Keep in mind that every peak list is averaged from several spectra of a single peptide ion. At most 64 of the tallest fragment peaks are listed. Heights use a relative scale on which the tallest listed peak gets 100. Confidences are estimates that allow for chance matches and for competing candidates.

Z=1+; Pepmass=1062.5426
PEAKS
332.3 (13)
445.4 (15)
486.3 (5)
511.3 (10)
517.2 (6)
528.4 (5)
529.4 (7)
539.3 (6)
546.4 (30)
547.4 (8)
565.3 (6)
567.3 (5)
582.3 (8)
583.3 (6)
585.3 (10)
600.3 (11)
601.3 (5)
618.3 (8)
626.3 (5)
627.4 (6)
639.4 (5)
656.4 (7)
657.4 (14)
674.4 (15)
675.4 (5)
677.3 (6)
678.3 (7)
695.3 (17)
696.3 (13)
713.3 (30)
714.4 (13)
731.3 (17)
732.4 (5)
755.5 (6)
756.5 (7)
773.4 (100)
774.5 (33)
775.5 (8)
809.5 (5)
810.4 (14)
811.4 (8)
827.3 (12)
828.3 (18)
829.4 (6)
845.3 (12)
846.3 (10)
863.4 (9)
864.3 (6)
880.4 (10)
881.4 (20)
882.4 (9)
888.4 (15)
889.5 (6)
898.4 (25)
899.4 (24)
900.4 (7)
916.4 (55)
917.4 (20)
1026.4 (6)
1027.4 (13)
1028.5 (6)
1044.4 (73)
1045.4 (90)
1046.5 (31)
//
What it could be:
#1 SSDVQTLNAK | very high
Modified residues: none
Molecular formula: C43H75N13O18
Calculated monoisotopic mass: 1061.5353 Da
Backbone bonds with an ion: 7 of 9
Source protein: Major outer membrane lipoprotein Lpp (lpp, P69776)
Protein positions: 31-40
Taxon: Escherichia coli
Residues the ladder does not order: S1-D3
Labelled peaks:
y3	332.3
y5	546.4
y5 M+1	547.4
b6-H2O	600.3
b6-H2O M+1	601.3
b6	618.3
y6	674.4
y6 M+1	675.4
b7-H2O	713.3
b7-H2O M+1	714.4
b7	731.3
b7 M+1	732.4
y7	773.4
y7 M+1	774.5
b8-H2O	827.3
b8	845.3
y8 or a9	888.4
b9-H2O	898.4
b9	916.4
b9 M+1	917.4
p-H2O	1044.4
p-NH3	1045.4

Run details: Sample species: Escherichia coli. The method of fragmentation was CID. MS2 resolution: low (0.5 m/z tolerance).